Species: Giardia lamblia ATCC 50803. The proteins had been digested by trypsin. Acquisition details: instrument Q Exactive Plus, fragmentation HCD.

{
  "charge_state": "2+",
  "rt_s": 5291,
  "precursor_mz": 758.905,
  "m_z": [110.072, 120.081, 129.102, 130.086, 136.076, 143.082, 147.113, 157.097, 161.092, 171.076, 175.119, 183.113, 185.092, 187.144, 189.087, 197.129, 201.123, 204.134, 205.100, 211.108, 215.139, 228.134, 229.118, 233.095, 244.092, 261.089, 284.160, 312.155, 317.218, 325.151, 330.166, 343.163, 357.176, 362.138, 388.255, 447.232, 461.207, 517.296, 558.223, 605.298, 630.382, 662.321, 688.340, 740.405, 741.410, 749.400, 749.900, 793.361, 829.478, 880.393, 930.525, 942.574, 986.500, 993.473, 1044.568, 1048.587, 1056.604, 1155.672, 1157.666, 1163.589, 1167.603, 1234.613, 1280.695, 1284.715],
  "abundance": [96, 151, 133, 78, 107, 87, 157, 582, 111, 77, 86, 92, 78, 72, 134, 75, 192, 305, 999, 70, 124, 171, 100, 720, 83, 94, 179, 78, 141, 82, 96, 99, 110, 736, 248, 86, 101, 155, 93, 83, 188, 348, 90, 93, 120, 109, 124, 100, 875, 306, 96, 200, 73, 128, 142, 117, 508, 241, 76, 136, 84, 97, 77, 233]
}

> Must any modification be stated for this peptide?
Modifications to report: none.

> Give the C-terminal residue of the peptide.
K (lysine).

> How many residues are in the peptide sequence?
The peptide is 14 residues long.

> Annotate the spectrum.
{"147.113": "y1", "204.134": "y2", "317.218": "y3", "388.255": "y4", "517.296": "y5", "630.382": "y6", "829.478": "y8", "1056.604": "y10", "1155.672": "y11", "1284.715": "y12", "233.095": "b2", "362.138": "b3", "461.207": "b4", "688.340": "b6", "129.102": "y1-H2O", "130.086": "y1-NH3", "741.410": "y7-NH3", "558.223": "b5-NH3", "205.100": "a2", "749.900": "precursor-H2O^2", "201.123": "int. EV-CO", "211.108": "int. EV-H2O", "228.134": "int. NI", "229.118": "int. EV", "261.089": "int. ME", "325.151": "int. EVN-H2O", "343.163": "int. EVN"}

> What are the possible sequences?
1) TMEVNIAQLEALGK | firm, 99%

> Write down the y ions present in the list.
y1, y2, y3, y4, y5, y6, y8, y10, y11 and y12.

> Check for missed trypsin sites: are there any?
Zero.